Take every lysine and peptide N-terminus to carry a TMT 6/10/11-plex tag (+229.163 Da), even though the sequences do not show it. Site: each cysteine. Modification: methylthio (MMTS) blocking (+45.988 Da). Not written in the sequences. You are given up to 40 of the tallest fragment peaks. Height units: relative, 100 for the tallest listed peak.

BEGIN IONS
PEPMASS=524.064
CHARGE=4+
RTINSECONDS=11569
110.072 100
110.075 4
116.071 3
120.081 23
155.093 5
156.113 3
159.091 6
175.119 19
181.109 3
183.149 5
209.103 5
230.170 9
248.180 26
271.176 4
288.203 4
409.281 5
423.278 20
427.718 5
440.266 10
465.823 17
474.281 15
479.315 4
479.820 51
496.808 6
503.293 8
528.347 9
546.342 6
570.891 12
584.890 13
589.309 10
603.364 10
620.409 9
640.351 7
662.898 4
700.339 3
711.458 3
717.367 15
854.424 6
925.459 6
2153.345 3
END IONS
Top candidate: QQAVLLKHQERER
Confidence in the match: probable, 90%
Mods: only the fixed ones | Molecular formula: C85[13C]8H159N27[15N]2O25 | Cleavages seen: 5 of 12 | From protein: Bromodomain adjacent to zinc finger domain protein 2B (BAZ2B, A0A5F9DS12) | Organism: Oryctolagus cuniculus | Residues whose order the peaks leave open: Q1-L5, L6-K7, E10-E12
Peak assignments: 110.072 is imm. H, 175.119 is y1, 230.170 is intact tag, 427.718 is y6²⁺, 589.309 is y4, 620.409 is b7²⁺, 662.898 is y8²⁺, 700.339 is y5-NH3, 717.367 is y5, 854.424 is y6

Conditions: This sample is of Oryctolagus cuniculus origin. Sample conditions: strain: New Zealand White; material: left ventricular myocardium; tmt channels: daunorubicin-treated and saline control, 3 animals each. Protease used: trypsin. MS/MS on Q Exactive, fragmentation by HCD.